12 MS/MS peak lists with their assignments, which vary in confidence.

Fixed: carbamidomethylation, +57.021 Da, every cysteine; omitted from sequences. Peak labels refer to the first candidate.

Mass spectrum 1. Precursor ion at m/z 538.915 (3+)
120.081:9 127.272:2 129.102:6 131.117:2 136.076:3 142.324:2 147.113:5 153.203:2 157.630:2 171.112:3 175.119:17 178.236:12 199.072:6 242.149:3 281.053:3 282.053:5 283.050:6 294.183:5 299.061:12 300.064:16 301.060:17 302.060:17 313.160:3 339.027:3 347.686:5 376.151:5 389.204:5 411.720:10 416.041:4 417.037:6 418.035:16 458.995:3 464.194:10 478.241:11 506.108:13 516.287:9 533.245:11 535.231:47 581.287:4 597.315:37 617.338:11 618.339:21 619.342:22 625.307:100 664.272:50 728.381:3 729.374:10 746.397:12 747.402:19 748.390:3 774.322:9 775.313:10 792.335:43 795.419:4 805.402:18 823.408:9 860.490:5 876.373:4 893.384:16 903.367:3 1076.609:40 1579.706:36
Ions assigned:
| m/z | ion |
|---|---|
| 175.119 | y1 +R |
| 464.194 | y3 +CE |
| 535.231 | y4 +A |
| 664.272 | y5 +E |
| 792.335 | y6 +Q |
| 893.384 | y7 +T |
| 478.241 | b4 |
| 625.307 | b5 +F |
| 313.160 | b5++ |
| 823.408 | b7 +PT |
| 774.322 | y6-H2O |
| 775.313 | y6-NH3 |
| 805.402 | b7-H2O |
| 597.315 | a5 |
| 795.419 | a7 |
| 533.245 | precursor-NH3+++ |
| 120.081 | F immonium |
| 136.076 | Y immonium |
Putative peptide: YRGTFPTQEACER - 0.99
Formula: C68H103N21O23S
Calculated monoisotopic mass: 1613.7256 Da
Bond coverage: 8 of 12
Residues the ladder does not order: Y1-T4, C11-E12

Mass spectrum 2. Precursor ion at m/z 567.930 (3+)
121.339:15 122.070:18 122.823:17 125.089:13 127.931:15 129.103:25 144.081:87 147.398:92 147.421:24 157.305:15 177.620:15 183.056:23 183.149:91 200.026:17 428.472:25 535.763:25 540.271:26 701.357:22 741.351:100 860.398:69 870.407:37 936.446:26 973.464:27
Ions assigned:
| m/z | ion |
|---|---|
| 540.271 | y4 |
| 741.351 | y6 +SN |
| 870.407 | y7 +E |
| 701.357 | b6 |
Putative peptide: KLETDNMESNTYTR - 0.90
Formula: C69H112N20O28S
Calculated monoisotopic mass: 1700.7676 Da
Bond coverage: 4 of 13
Residues the ladder does not order: K1-N6, S9-N10, T11-R14

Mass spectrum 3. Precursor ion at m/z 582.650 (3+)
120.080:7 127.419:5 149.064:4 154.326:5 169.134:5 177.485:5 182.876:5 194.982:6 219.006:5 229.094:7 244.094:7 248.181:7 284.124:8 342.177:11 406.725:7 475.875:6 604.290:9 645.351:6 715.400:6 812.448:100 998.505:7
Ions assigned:
| m/z | ion |
|---|---|
| 715.400 | y6 |
| 812.448 | y7 +P |
| 406.725 | y7++ |
| 229.094 | b2 +NN |
| 342.177 | b3 +I |
| 645.351 | y12-H2O++ |
| 284.124 | PDA internal |
Putative peptide: NNIPVPDALPACLVPR - 0.90
Formula: C77H128N22O22S
Calculated monoisotopic mass: 1744.9294 Da
Bond coverage: 4 of 15
Residues the ladder does not order: P4-L9, A11-R16

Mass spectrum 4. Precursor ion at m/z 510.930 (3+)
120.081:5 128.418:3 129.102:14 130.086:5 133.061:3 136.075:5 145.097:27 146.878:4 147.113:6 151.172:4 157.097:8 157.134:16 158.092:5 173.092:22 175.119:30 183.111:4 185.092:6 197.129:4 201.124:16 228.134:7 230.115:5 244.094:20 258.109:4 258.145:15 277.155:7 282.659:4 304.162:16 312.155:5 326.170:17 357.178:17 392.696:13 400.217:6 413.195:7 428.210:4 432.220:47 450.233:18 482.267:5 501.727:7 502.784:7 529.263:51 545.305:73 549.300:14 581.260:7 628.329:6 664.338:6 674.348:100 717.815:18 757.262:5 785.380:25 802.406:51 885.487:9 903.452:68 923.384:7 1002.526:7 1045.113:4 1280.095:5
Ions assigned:
| m/z | ion |
|---|---|
| 175.119 | y1 +R |
| 304.162 | y2 +E |
| 432.220 | y3 +Q |
| 545.305 | y4 +L |
| 674.348 | y5 +E |
| 802.406 | y6 +Q |
| 903.452 | y7 +T |
| 1002.526 | y8 +V |
| 173.092 | b2 +TA |
| 400.217 | b4 +LN |
| 529.263 | b5 +E |
| 628.329 | b6 +V |
| 158.092 | y1-NH3 |
| 785.380 | y6-NH3 |
| 145.097 | a2 |
| 183.111 | VT-H2O internal |
| 201.124 | VT internal |
| 228.134 | LN internal |
| 230.115 | TQ internal |
| 244.094 | NE internal |
| 258.109 | QE internal |
| 357.178 | LNE internal |
Putative peptide: TALNEVTQELQER - 0.99
Formula: C63H107N19O25
Calculated monoisotopic mass: 1529.7686 Da
Bond coverage: 10 of 12
Residues the ladder does not order: T1-A2, L3-N4

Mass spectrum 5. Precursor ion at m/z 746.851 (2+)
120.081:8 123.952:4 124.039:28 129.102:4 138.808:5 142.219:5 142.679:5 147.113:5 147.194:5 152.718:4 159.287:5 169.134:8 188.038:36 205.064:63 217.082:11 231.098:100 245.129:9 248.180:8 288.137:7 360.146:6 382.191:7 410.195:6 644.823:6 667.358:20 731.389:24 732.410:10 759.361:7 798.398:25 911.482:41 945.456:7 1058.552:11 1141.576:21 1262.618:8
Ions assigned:
| m/z | ion |
|---|---|
| 231.098 | y2 +PD |
| 945.456 | y8 |
| 1141.576 | y10 +PV |
| 644.823 | y11++ +F |
| 205.064 | b2 +GM[+15.9949] |
| 1262.618 | b11 |
| 288.137 | b3-CH4SO |
| 245.129 | FP internal |
| 382.191 | HML internal |
| 667.358 | PVSFVH internal |
| 120.081 | F immonium |
Putative peptide: GM[+15.9949]FPVSFVHMLPD - 0.90
Formula: C69H101N15O18S2
Calculated monoisotopic mass: 1491.6890 Da
Bond coverage: 4 of 12
Residues the ladder does not order: G1-M2, P4-V5, S6-L11, P12-D13

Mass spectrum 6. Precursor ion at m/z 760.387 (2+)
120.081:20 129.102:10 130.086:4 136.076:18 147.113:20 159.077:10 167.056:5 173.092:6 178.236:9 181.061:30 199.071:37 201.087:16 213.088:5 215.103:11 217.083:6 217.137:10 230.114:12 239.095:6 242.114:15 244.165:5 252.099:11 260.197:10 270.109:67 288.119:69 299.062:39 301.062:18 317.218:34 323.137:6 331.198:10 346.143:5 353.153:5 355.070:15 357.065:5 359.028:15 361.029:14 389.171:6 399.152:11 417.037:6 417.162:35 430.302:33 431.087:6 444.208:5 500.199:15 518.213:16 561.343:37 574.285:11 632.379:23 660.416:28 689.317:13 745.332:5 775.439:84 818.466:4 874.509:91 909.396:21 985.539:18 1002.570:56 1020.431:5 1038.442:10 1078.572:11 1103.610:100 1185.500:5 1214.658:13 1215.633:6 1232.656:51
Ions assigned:
| m/z | ion |
|---|---|
| 147.113 | y1 +K |
| 260.197 | y2 +L |
| 317.218 | y3 +G |
| 430.302 | y4 +L |
| 561.343 | y5 +M |
| 660.416 | y6 +V |
| 775.439 | y7 +D |
| 874.509 | y8 +V |
| 1002.570 | y9 +Q |
| 1103.610 | y10 +T |
| 1232.656 | y11 +E |
| 217.083 | b2 +[+42.0106]-SS |
| 288.119 | b3 +A |
| 417.162 | b4 +E |
| 518.213 | b5 +T |
| 745.332 | b7 +QV |
| 129.102 | y1-H2O |
| 130.086 | y1-NH3 |
| 985.539 | y9-NH3 |
| 1214.658 | y11-H2O |
| 1215.633 | y11-NH3 |
| 199.071 | b2-H2O |
| 270.109 | b3-H2O |
| 399.152 | b4-H2O |
| 500.199 | b5-H2O |
| 159.077 | SA internal |
| 173.092 | AE-CO internal |
| 201.087 | AE internal |
| 215.103 | VD internal |
| 230.114 | TQ internal |
| 346.143 | DVM internal |
| 444.208 | TQVD internal |
Putative peptide: [+42.0106]-SSAETQVDVMLGLK - 0.99
Formula: C64H110N16O24S
Calculated monoisotopic mass: 1518.7600 Da
Bond coverage: 12 of 13
Residues the ladder does not order: S1-S2

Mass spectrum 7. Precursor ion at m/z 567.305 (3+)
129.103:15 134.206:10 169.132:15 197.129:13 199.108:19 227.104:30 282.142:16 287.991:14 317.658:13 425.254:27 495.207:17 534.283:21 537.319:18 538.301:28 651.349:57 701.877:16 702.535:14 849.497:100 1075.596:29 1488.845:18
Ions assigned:
| m/z | ion |
|---|---|
| 537.319 | y5 |
| 849.497 | y8 +PSK |
| 425.254 | y8++ |
| 1075.596 | y10 +PE |
| 538.301 | y10++ |
| 651.349 | y12++ +PE |
| 701.877 | y13++ +T |
| 534.283 | y15+++ +PT |
| 197.129 | b2 +VP |
| 129.103 | y1-H2O |
| 169.132 | a2 |
| 199.108 | PT internal |
| 227.104 | PE internal |
Putative peptide: VPTTPEPEPSKPGHVK - 0.90
Formula: C76H122N20O24
Calculated monoisotopic mass: 1698.8941 Da
Bond coverage: 7 of 15
Residues the ladder does not order: P5-E6, P7-E8, P9-K11, P12-K16

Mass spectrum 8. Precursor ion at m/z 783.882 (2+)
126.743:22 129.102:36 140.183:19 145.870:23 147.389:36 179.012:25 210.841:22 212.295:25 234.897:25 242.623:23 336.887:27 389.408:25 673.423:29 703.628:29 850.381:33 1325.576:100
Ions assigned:
| m/z | ion |
|---|---|
| 850.381 | y7 |
| 1325.576 | y11 |
Putative peptide: KLPTNYECLDASR - 0.60

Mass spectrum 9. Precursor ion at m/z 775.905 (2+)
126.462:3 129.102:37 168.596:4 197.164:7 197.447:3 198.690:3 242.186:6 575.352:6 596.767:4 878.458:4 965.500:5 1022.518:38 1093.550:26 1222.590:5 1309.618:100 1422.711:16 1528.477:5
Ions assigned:
| m/z | ion |
|---|---|
| 575.352 | y5 |
| 878.458 | y8 +STD |
| 965.500 | y9 +S |
| 1022.518 | y10 +G |
| 1093.550 | y11 +A |
| 1222.590 | y12 +E |
| 1309.618 | y13 +S |
| 1422.711 | y14 +I |
| 242.186 | b2 +KI |
Putative peptide: KISEAGSSTDLSSLR - 0.99
Formula: C63H111N19O26
Calculated monoisotopic mass: 1549.7948 Da
Bond coverage: 8 of 14
Residues the ladder does not order: S8-D10, L11-R15

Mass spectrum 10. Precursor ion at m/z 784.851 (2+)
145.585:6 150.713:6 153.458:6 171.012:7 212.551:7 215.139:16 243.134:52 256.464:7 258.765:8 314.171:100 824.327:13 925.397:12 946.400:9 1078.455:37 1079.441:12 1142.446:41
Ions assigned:
| m/z | ion |
|---|---|
| 925.397 | y8 |
| 1142.446 | y10 +GC |
| 243.134 | b2 +IE |
| 314.171 | b3 +A |
| 215.139 | a2 |
Putative peptide: IEALGCTSENM[+15.9949]EAK - 0.90
Formula: C62H105N17O26S2
Calculated monoisotopic mass: 1567.6858 Da
Bond coverage: 4 of 13
Residues the ladder does not order: I1-E2, G5-C6, T7-K14

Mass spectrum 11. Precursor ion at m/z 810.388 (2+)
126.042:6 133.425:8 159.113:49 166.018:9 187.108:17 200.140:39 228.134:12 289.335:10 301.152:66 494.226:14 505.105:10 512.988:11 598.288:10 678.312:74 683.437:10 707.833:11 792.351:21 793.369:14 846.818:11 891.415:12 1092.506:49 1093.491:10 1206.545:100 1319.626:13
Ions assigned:
| m/z | ion |
|---|---|
| 494.226 | y4 |
| 678.312 | y6 +PS |
| 792.351 | y7 +N |
| 891.415 | y8 +V |
| 1092.506 | y10 +SN |
| 1206.545 | y11 +N |
| 1319.626 | y12 +L |
| 187.108 | b2 +SV |
| 301.152 | b3 +N |
| 598.288 | b6-NH3 |
| 159.113 | a2 |
| 200.140 | NL-CO internal |
| 228.134 | NL internal |
Putative peptide: SVNLNSNVNPSSEMK - 0.99
Formula: C65H110N20O26S
Calculated monoisotopic mass: 1618.7621 Da
Bond coverage: 8 of 14
Residues the ladder does not order: S1-V2, S6-N7, P10-S11, S12-K15

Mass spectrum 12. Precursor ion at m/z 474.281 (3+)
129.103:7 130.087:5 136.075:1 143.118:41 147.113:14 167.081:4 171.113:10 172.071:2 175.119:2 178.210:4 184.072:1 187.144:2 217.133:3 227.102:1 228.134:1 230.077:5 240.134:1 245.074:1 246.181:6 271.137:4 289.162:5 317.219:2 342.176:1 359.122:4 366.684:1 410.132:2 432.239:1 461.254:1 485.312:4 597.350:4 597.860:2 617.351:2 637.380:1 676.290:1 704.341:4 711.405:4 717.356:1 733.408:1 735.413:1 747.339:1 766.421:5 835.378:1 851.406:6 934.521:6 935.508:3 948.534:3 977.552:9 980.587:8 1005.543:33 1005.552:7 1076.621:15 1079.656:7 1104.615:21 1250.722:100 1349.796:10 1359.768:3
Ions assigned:
| m/z | ion |
|---|---|
| 147.113 | y1 +K |
| 246.181 | y2 +V |
| 317.219 | y3 +A |
| 485.312 | y5 +PA |
| 711.405 | y7 +PE |
| 980.587 | y9 +LR |
| 1079.656 | y10 +V |
| 597.350 | y11++ +N |
| 1250.722 | y12 +G |
| 1349.796 | y13 +V |
| 171.113 | b2 +AV |
| 228.134 | b3 +G |
| 342.176 | b4 +N |
| 1104.615 | b11 |
| 129.103 | y1-H2O |
| 130.087 | y1-NH3 |
| 617.351 | y12-NH3++ |
| 143.118 | a2 |
| 1076.621 | a11 |
| 172.071 | GN internal |
| 227.102 | PE internal |
| 240.134 | PAA internal |
| 271.137 | VGN internal |
Putative peptide: AVGNVLRPEPAAVK - 0.99
Formula: C63H109N19O18
Calculated monoisotopic mass: 1419.8198 Da
Bond coverage: 10 of 13
Residues the ladder does not order: L6-R7, P8-E9, P10-A11

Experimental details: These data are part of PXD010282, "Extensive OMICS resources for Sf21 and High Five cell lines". The study covers Spodoptera frugiperda and Trichoplusia ni. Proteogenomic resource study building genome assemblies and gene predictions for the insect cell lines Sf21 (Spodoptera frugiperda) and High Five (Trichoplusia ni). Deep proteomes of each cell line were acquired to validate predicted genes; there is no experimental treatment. Cleaved with trypsin. Processing: isotope clusters collapsed and converted to charge 1; other peaks left as measured.